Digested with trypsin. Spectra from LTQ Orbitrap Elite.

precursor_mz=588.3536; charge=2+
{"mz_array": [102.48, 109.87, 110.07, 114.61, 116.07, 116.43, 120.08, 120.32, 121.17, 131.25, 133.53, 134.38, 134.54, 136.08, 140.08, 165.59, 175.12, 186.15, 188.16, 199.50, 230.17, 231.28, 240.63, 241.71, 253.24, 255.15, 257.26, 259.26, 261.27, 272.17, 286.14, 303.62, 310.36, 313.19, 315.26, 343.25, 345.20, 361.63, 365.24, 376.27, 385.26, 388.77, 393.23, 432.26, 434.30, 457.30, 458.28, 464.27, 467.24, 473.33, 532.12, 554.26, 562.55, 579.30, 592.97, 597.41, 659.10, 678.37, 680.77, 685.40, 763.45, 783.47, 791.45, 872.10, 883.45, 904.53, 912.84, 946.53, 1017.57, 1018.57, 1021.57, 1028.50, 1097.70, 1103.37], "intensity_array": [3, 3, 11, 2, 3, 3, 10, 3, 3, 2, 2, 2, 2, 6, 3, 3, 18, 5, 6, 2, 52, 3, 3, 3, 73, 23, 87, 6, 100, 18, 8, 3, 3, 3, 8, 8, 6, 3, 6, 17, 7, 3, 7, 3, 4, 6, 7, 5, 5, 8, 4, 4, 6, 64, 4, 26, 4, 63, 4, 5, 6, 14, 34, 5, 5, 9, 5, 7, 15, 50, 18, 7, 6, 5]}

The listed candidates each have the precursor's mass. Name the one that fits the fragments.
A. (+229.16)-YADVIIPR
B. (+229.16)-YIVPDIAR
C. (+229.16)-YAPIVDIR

Final answer: A, (+229.16)-YADVIIPR. b and y ions that find a matching peak: 11 for A, 3 for B and 4 for C.

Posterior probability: 99%
Identified fragments: imm(Y) at 136.08; y1 at 175.12; intact tag at 230.17; y2-NH3 at 255.15; y2 at 272.17; internal ADV at 286.14; a1 at 365.24; y3 at 385.26; b1 at 393.23; b2 at 464.27; b3 at 579.30; y5 at 597.41; b4 at 678.37; a5 at 763.45; y7 at 783.47; b5 at 791.45; b6 at 904.53